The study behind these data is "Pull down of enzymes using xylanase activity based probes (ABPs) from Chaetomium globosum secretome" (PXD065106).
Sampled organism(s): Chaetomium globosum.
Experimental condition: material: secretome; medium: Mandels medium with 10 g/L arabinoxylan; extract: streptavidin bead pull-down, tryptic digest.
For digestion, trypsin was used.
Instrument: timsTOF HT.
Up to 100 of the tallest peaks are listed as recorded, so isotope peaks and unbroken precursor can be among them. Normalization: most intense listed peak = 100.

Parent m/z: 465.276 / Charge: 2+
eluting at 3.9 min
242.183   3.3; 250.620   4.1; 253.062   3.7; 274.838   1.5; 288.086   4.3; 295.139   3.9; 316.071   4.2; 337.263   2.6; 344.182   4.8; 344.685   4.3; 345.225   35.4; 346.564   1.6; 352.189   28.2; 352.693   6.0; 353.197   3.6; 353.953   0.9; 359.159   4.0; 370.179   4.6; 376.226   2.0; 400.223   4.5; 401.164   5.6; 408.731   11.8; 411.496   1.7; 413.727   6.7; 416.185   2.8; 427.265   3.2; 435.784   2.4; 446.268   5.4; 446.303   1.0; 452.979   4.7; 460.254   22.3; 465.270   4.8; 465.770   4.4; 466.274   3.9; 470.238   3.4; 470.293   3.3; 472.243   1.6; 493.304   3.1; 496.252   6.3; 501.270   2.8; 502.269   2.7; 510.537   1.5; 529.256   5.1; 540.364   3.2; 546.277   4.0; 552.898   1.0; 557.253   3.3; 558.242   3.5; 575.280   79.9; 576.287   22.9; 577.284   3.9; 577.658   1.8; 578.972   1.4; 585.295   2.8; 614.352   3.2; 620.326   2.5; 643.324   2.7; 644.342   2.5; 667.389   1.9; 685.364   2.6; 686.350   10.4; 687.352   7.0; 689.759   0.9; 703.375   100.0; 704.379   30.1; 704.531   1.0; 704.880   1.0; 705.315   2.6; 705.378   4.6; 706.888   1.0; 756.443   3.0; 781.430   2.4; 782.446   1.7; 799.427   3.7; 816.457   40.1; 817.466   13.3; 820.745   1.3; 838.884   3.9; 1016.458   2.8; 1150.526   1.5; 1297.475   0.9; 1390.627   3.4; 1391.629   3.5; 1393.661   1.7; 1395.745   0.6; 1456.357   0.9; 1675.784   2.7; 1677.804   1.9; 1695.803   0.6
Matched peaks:
345.225  y3 +GIR
460.254  y4 +D
575.280  y5 +D
703.375  y6 +K
352.189  y6 2+
816.457  y7 +L
408.731  y7 2+
470.293  b4
558.242  y5-NH3
685.364  y6-H2O
686.350  y6-NH3
799.427  y7-NH3
400.223  y7-NH3 2+
337.263  b3-H2O
359.159  internal KDD
401.164  internal DDGI
472.243  internal LKDD
352.693  y6 2+ M+1
353.197  y6 2+ M+2
576.287  y5 M+1
687.352  y6-NH3 M+1
704.379  y6 M+1
817.466  y7 M+1
Peptide: LLKDDGIR
ID confidence: 99%
PTMs: none
Formula: C40H72N12O13
Bond coverage: 5 of 7
Species: Chaetomium globosum